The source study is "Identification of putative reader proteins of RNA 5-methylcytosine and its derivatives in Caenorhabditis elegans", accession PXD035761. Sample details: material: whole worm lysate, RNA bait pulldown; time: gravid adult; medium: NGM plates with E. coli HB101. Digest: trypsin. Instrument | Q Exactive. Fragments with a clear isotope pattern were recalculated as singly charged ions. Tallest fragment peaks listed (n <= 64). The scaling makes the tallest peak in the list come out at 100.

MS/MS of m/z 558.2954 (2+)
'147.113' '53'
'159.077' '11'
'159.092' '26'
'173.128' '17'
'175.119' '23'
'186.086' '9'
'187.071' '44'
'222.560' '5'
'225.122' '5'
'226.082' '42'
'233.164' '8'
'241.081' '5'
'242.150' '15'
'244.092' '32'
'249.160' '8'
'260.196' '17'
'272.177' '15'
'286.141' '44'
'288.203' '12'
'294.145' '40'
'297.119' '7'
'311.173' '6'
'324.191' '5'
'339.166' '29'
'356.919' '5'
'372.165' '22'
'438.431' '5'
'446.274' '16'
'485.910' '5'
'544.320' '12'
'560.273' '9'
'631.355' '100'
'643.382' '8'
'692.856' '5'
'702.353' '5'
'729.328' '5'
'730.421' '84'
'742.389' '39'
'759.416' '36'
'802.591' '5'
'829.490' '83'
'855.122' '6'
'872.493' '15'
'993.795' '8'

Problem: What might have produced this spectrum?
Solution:
1) ENLQGQWIK [0.99]

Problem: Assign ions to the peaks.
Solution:
- 147.11: y1
- 159.09: immonium W
- 186.09: int. QG
- 226.08: b2-H2O
- 242.15: int. LQ
- 244.09: b2
- 260.20: y2
- 339.17: b3-H2O
- 372.17: int. GQW
- 446.27: y3
- 631.36: y5
- 742.39: y6-NH3
- 759.42: y6
- 872.49: y7

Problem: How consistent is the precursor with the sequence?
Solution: Error -0.8 ppm vs. calculated m/z 558.2958.

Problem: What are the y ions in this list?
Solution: y1, y2, y3, y5, y6 and y7.

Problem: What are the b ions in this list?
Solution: b2.

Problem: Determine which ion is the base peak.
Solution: The peak at m/z 631.355 belongs to y5, i.e. the last 5 residues (GQWIK), charge 1+.